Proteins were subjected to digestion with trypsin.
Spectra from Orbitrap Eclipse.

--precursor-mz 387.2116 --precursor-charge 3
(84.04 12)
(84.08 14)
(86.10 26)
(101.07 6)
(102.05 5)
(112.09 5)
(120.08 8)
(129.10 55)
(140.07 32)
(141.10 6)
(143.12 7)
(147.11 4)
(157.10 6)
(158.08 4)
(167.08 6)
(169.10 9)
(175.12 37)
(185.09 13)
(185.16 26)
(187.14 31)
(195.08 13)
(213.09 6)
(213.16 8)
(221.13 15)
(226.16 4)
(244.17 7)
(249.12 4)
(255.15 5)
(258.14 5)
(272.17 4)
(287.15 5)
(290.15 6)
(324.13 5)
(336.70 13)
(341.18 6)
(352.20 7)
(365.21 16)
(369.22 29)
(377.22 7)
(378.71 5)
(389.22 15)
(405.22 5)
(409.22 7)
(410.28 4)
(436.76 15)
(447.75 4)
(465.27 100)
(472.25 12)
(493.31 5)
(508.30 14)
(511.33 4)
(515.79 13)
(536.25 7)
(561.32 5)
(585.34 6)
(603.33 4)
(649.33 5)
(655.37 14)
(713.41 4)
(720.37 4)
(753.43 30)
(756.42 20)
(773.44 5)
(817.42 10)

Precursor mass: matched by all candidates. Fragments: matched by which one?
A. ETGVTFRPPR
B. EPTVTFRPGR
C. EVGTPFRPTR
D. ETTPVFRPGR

A fits best. Matches among the b and y ions: 8 for A, 2 for B, 3 for C and 3 for D.

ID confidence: 99%
Fragment annotation:
175.12  y1
272.17  y2
369.22  y3
336.70  y5++
773.44  y6
436.76  y7++
465.27  y8++
515.79  y9++
255.15  y2-NH3
352.20  y3-NH3
508.30  y4-NH3
655.37  y5-NH3
756.42  y6-NH3
378.71  y6-NH3++
213.09  b2-H2O
102.05  a1
258.14  TGV internal
405.22  TFR internal
84.04  immonium E-H2O
112.09  immonium R-NH3
120.08  immonium F
Further peaks fit a co-eluting peptide: TLKPALM[Oxidation]VDR [z=3] - y2 290.15, y3 389.22, b5 511.33, y4 536.25, y5 649.33, y6 720.37, y7 817.42